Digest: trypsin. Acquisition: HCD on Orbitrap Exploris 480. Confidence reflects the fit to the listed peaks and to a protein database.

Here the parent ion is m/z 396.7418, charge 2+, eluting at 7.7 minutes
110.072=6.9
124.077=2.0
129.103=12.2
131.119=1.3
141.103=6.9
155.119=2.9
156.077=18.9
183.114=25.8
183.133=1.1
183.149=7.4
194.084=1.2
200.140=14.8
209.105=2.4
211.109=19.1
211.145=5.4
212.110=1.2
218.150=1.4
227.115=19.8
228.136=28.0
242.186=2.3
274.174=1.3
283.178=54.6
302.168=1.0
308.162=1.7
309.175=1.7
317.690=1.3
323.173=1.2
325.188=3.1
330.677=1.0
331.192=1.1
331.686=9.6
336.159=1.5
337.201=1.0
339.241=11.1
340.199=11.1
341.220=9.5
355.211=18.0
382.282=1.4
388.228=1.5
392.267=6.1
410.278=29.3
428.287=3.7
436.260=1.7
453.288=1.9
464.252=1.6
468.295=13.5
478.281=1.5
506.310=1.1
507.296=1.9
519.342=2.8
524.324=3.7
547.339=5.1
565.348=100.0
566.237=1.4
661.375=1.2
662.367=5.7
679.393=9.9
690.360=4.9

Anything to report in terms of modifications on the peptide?
No, there is none to report.

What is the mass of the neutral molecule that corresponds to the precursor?
It comes to 791.469 Da, via (m/z − 1.00728) × 2.

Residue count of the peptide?
Residues: 7.

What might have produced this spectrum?
1. INPLKAH: 0.99

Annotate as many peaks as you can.
110.072 = H immonium | 156.077 = y1 | 183.149 = internal PL-28 | 200.140 = a2 | 209.105 = y2-18 | 211.109 = b2-17 | 211.145 = internal PL | 212.110 = b2-17 M+1 | 227.115 = y2 | 228.136 = b2 | 242.186 = internal LK | 283.178 = y5^2 | 308.162 = b3-17 | 325.188 = b3 | 331.686 = y6-17^2 | 337.201 = y3-18 | 339.241 = internal PLK | 340.199 = y6^2 | 355.211 = y3 | 388.228 = prec-17^2 | 410.278 = internal PLKA | 468.295 = y4 | 565.348 = y5 | 662.367 = y6-17 | 679.393 = y6